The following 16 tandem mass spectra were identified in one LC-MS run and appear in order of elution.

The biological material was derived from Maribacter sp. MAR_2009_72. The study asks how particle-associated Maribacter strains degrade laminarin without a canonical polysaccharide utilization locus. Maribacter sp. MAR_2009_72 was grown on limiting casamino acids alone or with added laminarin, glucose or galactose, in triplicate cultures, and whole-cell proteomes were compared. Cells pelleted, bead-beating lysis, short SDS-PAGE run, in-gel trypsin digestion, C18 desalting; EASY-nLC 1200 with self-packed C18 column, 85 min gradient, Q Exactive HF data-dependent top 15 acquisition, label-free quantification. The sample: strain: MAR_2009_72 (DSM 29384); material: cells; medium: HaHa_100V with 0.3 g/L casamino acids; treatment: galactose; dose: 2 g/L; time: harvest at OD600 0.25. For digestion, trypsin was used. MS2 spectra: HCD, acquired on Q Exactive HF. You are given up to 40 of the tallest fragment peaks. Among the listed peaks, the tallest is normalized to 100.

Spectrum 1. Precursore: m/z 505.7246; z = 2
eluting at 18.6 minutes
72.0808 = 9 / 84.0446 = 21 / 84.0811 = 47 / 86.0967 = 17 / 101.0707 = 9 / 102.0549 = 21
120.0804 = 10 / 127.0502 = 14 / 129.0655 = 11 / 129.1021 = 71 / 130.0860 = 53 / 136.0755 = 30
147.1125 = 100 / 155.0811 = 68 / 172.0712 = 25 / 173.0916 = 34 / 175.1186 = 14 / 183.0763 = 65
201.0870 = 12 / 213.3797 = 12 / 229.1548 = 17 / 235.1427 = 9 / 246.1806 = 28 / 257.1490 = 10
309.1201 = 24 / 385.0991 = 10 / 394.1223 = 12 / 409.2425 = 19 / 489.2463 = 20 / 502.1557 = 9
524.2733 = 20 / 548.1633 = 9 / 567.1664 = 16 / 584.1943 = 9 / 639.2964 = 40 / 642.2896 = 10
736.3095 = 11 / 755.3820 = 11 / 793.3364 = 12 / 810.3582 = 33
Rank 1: EAGNDDYVK (confident, 99%)
Matched peaks:
imm(V) 72.0808
imm(E-H2O) 84.0446
imm(K-NH3) 84.0811
int(AG-CO) 101.0707
a1 102.0549
int(AG) 129.0655
y1-H2O 129.1021
y1-NH3 130.0860
imm(Y) 136.0755
y1 147.1125
int(GN) 172.0712
a2 173.0916
b2-H2O 183.0763
b2 201.0870
y2-NH3 229.1548
y2 246.1806
int(DDY) 394.1223
y3 409.2425
y4 524.2733
b6-H2O 584.1943
y5 639.2964
y6-NH3 736.3095
y7-NH3 793.3364
y7 810.3582

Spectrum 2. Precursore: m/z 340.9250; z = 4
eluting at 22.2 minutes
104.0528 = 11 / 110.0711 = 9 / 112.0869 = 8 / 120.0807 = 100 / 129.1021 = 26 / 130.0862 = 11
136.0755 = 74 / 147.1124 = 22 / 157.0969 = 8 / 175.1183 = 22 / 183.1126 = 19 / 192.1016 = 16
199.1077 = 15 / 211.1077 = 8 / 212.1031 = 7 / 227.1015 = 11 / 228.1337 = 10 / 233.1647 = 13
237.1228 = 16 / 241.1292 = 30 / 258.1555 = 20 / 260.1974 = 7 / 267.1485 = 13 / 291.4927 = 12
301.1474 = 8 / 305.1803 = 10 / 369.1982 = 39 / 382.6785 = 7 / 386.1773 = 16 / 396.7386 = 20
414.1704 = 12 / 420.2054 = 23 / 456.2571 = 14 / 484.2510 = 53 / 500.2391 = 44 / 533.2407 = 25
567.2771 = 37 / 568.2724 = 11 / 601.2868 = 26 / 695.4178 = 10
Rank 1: TRPEIYTMGHR (confident, 99%)
Matched peaks:
imm(M) 104.0528
imm(H) 110.0711
imm(R-NH3) 112.0869
imm(Y) 136.0755
y1 175.1183
int(PE-CO) 199.1077
int(PE) 227.1015
b2-NH3 241.1292
b2 258.1555
y5++ 301.1474
y3 369.1982
y6++ 382.6785
a4 456.2571
b4 484.2510
y4 500.2391
y5 601.2868

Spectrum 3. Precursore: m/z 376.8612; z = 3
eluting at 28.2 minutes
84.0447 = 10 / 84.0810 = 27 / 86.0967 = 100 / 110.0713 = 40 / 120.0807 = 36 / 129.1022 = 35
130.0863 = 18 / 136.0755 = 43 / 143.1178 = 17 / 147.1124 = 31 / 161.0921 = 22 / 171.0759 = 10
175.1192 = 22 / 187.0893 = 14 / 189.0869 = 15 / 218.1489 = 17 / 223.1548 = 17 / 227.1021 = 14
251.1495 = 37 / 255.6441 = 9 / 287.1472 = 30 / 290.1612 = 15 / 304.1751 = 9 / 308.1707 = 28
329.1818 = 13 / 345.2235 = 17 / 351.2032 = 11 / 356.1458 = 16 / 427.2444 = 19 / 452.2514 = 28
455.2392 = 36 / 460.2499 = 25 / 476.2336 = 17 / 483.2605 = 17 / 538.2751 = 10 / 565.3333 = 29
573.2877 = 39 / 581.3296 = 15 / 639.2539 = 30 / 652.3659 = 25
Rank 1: HLGFTPEEAK (confident, 99%)
Matched peaks:
imm(E-H2O) 84.0447
imm(K-NH3) 84.0810
imm(L/I) 86.0967
imm(H) 110.0713
imm(F) 120.0807
y1-H2O 129.1022
y1-NH3 130.0863
y1 147.1124
y2 218.1489
a2 223.1548
int(PE) 227.1021
b2 251.1495
y5++ 287.1472
b3-H2O 290.1612
b3 308.1707
y3-H2O 329.1818
int(PEE) 356.1458
a4 427.2444
b4 455.2392
y4 476.2336
b5-H2O 538.2751
y5 573.2877
Apparently also in the isolation window: TSLTGFK/2 at m/z 377.21, with b2 189.0869, y3 351.2032, y4 452.2514, y5 565.3333, y6 652.3659

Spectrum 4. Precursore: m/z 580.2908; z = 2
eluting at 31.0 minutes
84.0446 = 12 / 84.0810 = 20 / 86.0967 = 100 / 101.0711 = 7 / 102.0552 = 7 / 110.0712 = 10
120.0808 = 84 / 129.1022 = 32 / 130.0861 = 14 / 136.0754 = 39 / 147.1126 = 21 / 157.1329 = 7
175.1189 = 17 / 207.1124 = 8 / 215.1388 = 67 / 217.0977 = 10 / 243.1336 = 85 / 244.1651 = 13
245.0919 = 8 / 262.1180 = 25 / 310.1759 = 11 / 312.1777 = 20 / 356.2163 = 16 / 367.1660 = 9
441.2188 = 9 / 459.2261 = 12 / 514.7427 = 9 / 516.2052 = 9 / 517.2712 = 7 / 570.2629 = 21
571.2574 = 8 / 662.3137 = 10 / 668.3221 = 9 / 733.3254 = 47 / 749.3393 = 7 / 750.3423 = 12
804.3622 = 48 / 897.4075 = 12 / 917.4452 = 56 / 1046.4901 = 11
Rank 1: IELAYEEHR (confident, 99%)
Matched peaks:
imm(E-H2O) 84.0446
imm(L/I) 86.0967
imm(E) 102.0552
imm(H) 110.0712
imm(Y) 136.0754
y1 175.1189
a2 215.1388
b2 243.1336
y2 312.1777
b3 356.2163
y5++ 367.1660
y3 441.2188
y7++ 459.2261
y8-H2O++ 514.7427
y4 570.2629
y5 733.3254
y6 804.3622
y7 917.4452
y8 1046.4901

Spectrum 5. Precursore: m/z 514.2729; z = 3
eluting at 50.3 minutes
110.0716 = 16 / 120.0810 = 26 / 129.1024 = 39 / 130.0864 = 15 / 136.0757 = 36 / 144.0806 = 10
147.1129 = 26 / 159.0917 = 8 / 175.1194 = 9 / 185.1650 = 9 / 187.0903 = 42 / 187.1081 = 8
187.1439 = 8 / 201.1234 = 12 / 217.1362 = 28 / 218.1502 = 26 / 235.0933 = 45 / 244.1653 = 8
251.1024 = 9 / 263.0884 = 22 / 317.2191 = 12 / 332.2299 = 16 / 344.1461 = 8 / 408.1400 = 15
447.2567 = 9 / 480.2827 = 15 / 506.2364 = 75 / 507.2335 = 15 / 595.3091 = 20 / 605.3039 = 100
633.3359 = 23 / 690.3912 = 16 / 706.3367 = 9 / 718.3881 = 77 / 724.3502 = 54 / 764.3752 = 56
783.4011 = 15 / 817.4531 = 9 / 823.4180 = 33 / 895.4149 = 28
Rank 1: YRADVLVEDYVAK (confident, 99%)
Matched peaks:
y1-H2O 129.1024
y1-NH3 130.0864
imm(Y) 136.0757
y1 147.1129
y2-NH3 201.1234
y2 218.1502
y3 317.2191
int(VED) 344.1461
int(EDY) 408.1400
y4 480.2827
b4 506.2364
y5 595.3091
b5 605.3039
a6 690.3912
y6-H2O 706.3367
b6 718.3881
y6 724.3502
b7 817.4531
y7 823.4180

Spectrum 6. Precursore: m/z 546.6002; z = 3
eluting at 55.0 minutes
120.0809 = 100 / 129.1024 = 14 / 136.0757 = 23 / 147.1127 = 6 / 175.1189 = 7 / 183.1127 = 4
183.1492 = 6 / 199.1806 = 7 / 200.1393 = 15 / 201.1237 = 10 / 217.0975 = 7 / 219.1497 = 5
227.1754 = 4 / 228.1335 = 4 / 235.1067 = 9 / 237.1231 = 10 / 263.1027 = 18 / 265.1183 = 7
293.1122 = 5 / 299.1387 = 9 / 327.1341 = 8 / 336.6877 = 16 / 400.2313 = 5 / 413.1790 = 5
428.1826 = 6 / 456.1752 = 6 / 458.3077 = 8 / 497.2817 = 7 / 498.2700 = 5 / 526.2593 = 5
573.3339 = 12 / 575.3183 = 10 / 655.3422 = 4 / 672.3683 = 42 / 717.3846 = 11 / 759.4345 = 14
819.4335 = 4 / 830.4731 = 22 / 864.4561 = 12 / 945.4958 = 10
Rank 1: TYYYEVFPSNNLK (confident, 99%)
Matched peaks:
imm(F) 120.0809
y1-H2O 129.1024
imm(Y) 136.0757
y1 147.1127
int(NL-CO) 200.1393
int(NL) 228.1335
a2 237.1231
b2 265.1183
int(YE) 293.1122
int(YY-CO) 299.1387
int(YY) 327.1341
y6++ 336.6877
int(PSNN) 413.1790
b3 428.1826
int(YYE) 456.1752
int(PSNNL) 526.2593
y5 575.3183
y6-NH3 655.3422
y6 672.3683
y7 819.4335

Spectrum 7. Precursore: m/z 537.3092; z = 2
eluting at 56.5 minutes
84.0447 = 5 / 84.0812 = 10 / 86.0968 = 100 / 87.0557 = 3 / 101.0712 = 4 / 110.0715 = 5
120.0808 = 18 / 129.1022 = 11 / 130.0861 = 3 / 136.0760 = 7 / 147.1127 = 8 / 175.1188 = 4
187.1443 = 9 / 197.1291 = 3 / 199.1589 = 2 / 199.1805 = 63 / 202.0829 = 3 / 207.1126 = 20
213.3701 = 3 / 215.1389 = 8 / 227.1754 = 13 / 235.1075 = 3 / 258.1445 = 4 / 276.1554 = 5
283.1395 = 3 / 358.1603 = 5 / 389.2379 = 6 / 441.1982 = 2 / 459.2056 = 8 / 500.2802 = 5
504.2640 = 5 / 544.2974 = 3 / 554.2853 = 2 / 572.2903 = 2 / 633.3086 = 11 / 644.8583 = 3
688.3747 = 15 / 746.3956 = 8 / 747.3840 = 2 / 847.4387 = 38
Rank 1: LITLEDIEK (confident, 99%)
Matched peaks:
imm(E-H2O) 84.0447
imm(K-NH3) 84.0812
imm(L/I) 86.0968
y1-H2O 129.1022
y1-NH3 130.0861
y1 147.1127
int(IT-CO) 187.1443
int(IT-H2O) 197.1291
a2 199.1805
int(IT) 215.1389
b2 227.1754
y2-H2O 258.1445
y2 276.1554
int(LED) 358.1603
y3 389.2379
int(TLED) 459.2056
y4 504.2640
y5 633.3086
y6 746.3956
y7 847.4387

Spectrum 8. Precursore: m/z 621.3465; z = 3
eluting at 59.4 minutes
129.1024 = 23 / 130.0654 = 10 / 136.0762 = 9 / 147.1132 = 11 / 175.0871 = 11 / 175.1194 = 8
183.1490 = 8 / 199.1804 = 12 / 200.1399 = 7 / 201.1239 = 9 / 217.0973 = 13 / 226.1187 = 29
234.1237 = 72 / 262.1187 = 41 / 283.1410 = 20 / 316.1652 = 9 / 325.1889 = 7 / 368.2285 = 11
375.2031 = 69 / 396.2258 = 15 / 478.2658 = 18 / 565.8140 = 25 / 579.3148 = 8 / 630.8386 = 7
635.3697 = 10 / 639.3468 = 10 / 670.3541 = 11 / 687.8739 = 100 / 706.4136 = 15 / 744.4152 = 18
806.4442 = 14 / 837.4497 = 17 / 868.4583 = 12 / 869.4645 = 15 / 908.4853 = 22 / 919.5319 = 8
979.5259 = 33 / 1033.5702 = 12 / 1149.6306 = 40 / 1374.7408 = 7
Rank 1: NFLIPQGLAAMATTSAKK (confident, 99%)
Matched peaks:
y1-H2O 129.1024
y1 147.1132
int(AK) 200.1399
int(PQ) 226.1187
a2 234.1237
b2 262.1187
int(PQG) 283.1410
b3 375.2031
int(IPQG) 396.2258
y13-NH3++ 630.8386
y6 635.3697
y13++ 639.3468
y14++ 687.8739
y7 706.4136
y15++ 744.4152
y8 837.4497
y9 908.4853
y10 979.5259
y12 1149.6306
y14 1374.7408

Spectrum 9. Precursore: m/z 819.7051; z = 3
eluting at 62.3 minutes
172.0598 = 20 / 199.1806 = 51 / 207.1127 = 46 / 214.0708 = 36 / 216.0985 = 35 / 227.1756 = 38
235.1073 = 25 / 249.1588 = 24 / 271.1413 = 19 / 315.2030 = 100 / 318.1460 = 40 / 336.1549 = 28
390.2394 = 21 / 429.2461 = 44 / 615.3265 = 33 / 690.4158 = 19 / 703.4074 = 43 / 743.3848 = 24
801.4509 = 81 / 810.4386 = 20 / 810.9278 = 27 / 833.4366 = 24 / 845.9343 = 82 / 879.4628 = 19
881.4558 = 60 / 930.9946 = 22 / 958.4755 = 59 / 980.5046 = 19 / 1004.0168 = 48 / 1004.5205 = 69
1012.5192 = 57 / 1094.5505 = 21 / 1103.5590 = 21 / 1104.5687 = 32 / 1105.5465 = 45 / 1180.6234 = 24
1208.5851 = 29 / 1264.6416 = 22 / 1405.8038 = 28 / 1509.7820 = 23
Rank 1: SAGMGDMGVATSTDAFSQQWNPAK (fairly confident, 90%)
Matched peaks:
b3 216.0985
y3 315.2030
y4 429.2461
y5 615.3265
y6 743.3848
y8 958.4755
y9 1105.5465

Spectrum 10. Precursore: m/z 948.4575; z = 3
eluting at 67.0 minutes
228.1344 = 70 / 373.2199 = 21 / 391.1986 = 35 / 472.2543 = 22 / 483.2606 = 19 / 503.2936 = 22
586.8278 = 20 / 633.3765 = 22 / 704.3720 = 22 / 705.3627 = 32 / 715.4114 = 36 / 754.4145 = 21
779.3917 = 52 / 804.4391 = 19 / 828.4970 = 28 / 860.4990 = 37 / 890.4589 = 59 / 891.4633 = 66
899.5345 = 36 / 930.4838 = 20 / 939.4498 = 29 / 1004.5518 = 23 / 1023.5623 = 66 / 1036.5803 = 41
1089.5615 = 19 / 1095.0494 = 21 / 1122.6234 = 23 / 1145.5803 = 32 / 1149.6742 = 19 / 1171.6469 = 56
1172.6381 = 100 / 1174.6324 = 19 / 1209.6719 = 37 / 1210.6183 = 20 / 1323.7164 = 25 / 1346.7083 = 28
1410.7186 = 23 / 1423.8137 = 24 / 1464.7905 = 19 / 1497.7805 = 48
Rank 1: INYYTTTEEYTAEDIHAIGLAEVAR (fairly confident, 90%)
Matched peaks:
b2 228.1344
b3 391.1986
y7 715.4114
y8 828.4970
y9 899.5345
y10 1036.5803
y20++ 1095.0494
y21++ 1145.5803
y11 1149.6742
y14 1464.7905

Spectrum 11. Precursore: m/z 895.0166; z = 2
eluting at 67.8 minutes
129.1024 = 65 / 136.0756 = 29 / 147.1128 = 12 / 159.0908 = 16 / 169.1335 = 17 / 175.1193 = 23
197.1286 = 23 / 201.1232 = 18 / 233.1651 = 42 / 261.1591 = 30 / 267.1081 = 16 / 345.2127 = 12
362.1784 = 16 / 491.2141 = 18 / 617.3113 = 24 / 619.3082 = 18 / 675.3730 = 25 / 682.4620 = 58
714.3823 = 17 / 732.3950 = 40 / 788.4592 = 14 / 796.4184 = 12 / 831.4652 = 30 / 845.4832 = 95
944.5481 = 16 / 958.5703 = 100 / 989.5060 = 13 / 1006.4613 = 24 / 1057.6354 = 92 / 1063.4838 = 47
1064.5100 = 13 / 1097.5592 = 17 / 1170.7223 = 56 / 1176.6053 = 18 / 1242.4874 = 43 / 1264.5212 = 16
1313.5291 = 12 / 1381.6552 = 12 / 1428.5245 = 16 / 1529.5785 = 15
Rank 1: FLDDKLVLGLQTSIAR (confident, 99%)
Matched peaks:
y1 175.1193
int(SI) 201.1232
a2 233.1651
b2 261.1591
b4 491.2141
b5 619.3082
y6 675.3730
b6-H2O 714.3823
b6 732.3950
y7 788.4592
b7 831.4652
y8 845.4832
b8 944.5481
y9 958.5703
y10 1057.6354
y11 1170.7223

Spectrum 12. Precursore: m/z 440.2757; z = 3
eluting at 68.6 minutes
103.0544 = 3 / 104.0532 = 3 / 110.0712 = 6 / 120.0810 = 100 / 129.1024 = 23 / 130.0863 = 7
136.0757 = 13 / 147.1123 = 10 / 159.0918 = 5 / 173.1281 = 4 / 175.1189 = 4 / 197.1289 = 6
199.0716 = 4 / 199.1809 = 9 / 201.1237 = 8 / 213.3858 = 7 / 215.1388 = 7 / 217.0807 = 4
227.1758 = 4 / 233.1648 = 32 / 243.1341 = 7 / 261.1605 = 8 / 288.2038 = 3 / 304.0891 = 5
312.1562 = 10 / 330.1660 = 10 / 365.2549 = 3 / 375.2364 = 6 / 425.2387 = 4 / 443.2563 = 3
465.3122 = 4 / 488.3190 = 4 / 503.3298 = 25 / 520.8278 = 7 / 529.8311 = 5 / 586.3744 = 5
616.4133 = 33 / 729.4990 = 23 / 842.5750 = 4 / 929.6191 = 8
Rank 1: FLESILLSLRK (confident, 99%)
Matched peaks:
imm(F) 120.0810
y1-H2O 129.1024
y1-NH3 130.0863
y1 147.1123
int(SI-CO) 173.1281
int(ES-H2O) 199.0716
int(IL-CO) 199.1809
int(SI) 201.1237
int(LE-CO) 215.1388
int(ES) 217.0807
int(IL) 227.1758
a2 233.1648
int(LE) 243.1341
b2 261.1605
int(LES-H2O) 312.1562
int(LES) 330.1660
y6++ 365.2549
y8++ 465.3122
y4 503.3298
y9-H2O++ 520.8278
y9++ 529.8311
y10++ 586.3744
y5 616.4133
y6 729.4990
y7 842.5750
y8 929.6191

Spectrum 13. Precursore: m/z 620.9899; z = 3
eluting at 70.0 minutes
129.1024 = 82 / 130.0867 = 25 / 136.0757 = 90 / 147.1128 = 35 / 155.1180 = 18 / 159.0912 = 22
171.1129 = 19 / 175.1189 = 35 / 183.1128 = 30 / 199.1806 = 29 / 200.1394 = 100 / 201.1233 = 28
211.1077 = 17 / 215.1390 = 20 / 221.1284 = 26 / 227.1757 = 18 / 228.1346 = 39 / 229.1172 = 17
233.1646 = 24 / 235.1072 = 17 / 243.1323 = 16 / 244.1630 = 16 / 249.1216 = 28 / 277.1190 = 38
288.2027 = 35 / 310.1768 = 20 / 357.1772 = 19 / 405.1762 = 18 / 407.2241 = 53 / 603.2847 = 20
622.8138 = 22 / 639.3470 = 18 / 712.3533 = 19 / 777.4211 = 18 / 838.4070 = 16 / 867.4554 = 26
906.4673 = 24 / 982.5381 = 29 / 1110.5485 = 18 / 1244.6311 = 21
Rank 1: NLEFIDFGSGFKVPYK (fairly confident, 90%)
Matched peaks:
y1-H2O 129.1024
y1-NH3 130.0867
imm(Y) 136.0757
y1 147.1128
a2 200.1394
int(ID-CO) 201.1233
b2-NH3 211.1077
int(LE-CO) 215.1390
b2 228.1346
int(ID) 229.1172
int(LE) 243.1323
int(EF-CO) 249.1216
int(EF) 277.1190
y2 310.1768
b3 357.1772
y11++ 622.8138
y9 982.5381
y11 1244.6311

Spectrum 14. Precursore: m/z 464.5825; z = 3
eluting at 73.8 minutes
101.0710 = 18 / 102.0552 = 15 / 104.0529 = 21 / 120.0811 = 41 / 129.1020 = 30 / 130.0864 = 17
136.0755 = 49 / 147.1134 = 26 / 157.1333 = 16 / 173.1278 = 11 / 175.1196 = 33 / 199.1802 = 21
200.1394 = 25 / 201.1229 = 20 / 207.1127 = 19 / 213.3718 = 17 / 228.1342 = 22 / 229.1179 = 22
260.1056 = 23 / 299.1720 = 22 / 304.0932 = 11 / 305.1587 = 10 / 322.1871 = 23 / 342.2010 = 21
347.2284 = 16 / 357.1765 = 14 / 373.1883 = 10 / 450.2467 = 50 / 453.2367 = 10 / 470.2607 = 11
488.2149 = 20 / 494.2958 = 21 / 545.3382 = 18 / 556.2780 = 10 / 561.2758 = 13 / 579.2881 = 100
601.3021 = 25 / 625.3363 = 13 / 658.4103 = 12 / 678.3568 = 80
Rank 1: MQLDLLVEQFR (confident, 99%)
Matched peaks:
imm(Q) 101.0710
imm(E) 102.0552
imm(M) 104.0529
imm(F) 120.0811
y1 175.1196
int(LD-CO) 201.1229
int(LD) 229.1179
b2 260.1056
y2-NH3 305.1587
y2 322.1871
int(LDL) 342.2010
int(QLD) 357.1765
b3 373.1883
y3 450.2467
int(QLDL) 470.2607
b4 488.2149
y4-H2O 561.2758
y4 579.2881
b5 601.3021
y5 678.3568

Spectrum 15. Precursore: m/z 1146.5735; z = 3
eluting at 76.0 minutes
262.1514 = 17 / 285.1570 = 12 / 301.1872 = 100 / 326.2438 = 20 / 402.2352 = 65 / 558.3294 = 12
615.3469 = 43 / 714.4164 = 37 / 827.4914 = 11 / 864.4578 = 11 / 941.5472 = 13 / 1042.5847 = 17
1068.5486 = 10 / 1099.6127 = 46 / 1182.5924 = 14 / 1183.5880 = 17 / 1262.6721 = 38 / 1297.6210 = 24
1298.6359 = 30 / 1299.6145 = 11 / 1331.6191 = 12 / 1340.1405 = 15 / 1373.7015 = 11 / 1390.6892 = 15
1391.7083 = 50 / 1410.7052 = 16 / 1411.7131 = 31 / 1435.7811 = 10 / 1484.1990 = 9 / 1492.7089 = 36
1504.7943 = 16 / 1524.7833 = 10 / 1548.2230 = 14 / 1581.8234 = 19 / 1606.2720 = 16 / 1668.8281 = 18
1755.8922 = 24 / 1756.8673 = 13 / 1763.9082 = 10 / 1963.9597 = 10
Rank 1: IIVQGFTGSEGTFHAEQMIEYGTNIVGGVTPGK (confident, 99%)
Matched peaks:
int(VQG) 285.1570
y3 301.1872
b3 326.2438
y4 402.2352
y6 558.3294
y7 615.3469
y8 714.4164
y9 827.4914
y10 941.5472
y11 1042.5847
y12 1099.6127
y13 1262.6721
y26-NH3++ 1331.6191
y26++ 1340.1405
y14-H2O 1373.7015
y14 1391.7083
y29-NH3++ 1484.1990
y29++ 1492.7089
y15 1504.7943
y30-NH3++ 1548.2230
y31++ 1606.2720
y17 1763.9082
y19 1963.9597

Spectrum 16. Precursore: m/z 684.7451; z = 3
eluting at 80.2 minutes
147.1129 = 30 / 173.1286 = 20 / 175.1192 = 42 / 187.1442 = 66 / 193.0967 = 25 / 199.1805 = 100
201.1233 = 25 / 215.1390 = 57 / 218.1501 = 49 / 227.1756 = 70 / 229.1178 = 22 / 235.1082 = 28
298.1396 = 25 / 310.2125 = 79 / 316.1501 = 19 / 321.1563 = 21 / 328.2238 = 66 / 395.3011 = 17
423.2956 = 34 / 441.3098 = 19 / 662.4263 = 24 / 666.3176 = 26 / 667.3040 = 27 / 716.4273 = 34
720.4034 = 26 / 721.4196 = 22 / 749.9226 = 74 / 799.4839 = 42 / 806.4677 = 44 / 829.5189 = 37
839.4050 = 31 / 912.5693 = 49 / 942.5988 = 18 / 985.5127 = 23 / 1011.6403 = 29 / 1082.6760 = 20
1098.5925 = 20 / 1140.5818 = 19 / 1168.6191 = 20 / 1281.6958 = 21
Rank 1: LLTLLGGSTNAVLHFLAIAK (confident, 99%)
Matched peaks:
y1 147.1129
int(LT-CO) 187.1442
a2 199.1805
y2-NH3 201.1233
int(LT) 215.1390
y2 218.1501
b2 227.1756
b3-H2O 310.2125
b3 328.2238
b4-H2O 423.2956
b4 441.3098
y6 662.4263
y14++ 721.4196
y15++ 749.9226
y7 799.4839
y16++ 806.4677
y8 912.5693
y9 1011.6403
y10 1082.6760